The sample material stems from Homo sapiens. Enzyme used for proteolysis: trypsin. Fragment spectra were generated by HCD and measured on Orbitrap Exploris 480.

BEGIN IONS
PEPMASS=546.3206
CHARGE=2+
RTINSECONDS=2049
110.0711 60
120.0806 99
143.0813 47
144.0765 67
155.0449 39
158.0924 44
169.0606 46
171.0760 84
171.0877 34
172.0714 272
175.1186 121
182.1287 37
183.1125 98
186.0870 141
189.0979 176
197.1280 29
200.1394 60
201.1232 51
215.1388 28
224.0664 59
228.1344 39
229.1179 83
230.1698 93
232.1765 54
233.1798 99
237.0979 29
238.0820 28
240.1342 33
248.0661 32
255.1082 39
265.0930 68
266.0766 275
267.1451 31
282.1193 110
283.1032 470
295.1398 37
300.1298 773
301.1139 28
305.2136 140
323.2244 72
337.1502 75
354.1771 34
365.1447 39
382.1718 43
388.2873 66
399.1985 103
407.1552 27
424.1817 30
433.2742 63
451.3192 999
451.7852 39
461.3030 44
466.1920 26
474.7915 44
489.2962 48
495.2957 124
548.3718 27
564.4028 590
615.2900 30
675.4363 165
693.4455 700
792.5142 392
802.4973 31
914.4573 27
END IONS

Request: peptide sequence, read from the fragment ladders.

The neutral mass of the precursor (m/z 546.3206, 2+) is 1090.627 Da.

The y series goes from the C-terminus, and its starting value is water plus a proton (19.018):
y1 451.3192: +432.3014 = K(+304.21)
y2 564.4028: +113.0836 = L/I
y3 693.4455: +129.0427 = E
y4 792.5142: +99.0687 = V
From the last y ion to the intact peptide (MH+): 299.12 = a stretch that the mass alone does not identify

We read the b series from the N-terminus, starting from a proton (1.007):
b2 172.0714: +171.0641 = perhaps G + N (order unknown)
b3 300.1298: +128.0584 = Q
b4 399.1985: +99.0687 = V
From the last b ion to the whole peptide (MH+ - H2O): 674.42 = a stretch that the mass alone does not identify

So far the sequence reads (171.0641 Da)QVELK[TMTpro], with masses in place of the unread parts. Read L as L or I.

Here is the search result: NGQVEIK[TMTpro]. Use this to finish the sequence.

- NG: calculated 171.064, observed 171.0641
Whole peptide: calculated 1090.631 Da, measured 1090.627.

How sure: 99%
Identified fragments: 451.3192: y1; 300.1298: b3; 693.4455: y3; 564.4028: y2; 283.1032: b3-NH3; 792.5142: y4; 172.0714: b2; 675.4363: y3-H2O; 186.0870: internal GQ; 305.2136: cleaved tag; 282.1193: b3-H2O; 399.1985: b4; 229.1179: internal VE; 144.0765: a2; 200.1394: internal QV-CO; 201.1232: internal VE-CO; 489.2962: y6++; 158.0924: internal GQ-CO; 382.1718: b4-NH3; 451.7852: y5-H2O++; 155.0449: b2-NH3; 228.1344: internal QV